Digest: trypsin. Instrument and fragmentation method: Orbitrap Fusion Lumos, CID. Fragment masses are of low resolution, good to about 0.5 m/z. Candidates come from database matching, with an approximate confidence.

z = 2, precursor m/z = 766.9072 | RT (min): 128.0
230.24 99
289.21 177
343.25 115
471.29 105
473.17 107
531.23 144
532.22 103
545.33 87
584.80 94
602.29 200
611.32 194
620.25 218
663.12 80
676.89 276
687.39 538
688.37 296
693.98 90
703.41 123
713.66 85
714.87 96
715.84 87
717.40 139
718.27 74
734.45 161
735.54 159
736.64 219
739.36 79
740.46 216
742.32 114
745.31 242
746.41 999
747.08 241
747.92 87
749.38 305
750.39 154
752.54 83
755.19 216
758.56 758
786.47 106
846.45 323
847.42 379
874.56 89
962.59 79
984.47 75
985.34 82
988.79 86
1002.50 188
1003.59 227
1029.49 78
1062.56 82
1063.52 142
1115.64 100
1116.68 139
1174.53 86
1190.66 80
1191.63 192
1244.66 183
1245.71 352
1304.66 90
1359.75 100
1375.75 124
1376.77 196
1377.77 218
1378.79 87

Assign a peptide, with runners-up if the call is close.
1) (tmt)-LQTDVSELENR (prob. 99%)

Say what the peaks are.
289.21 -> y2+, 531.23 -> y4+, 846.45 -> y7+, 1062.56 -> y9+, 1190.66 -> y10+, 343.25 -> b1+, 471.29 -> b2+, 687.39 -> b4+, 786.47 -> b5+, 1002.50 -> b7+, 1115.64 -> b8+, 1244.66 -> b9+, 984.47 -> b7-H2O+, 688.37 -> b4+ 13C

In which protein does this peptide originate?
Leucine zipper transcription factor-like protein 1 (Lztfl1, Q562C6), residues 98 to 108.

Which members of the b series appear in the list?
b1, b2, b4, b5, b7, b8 and b9.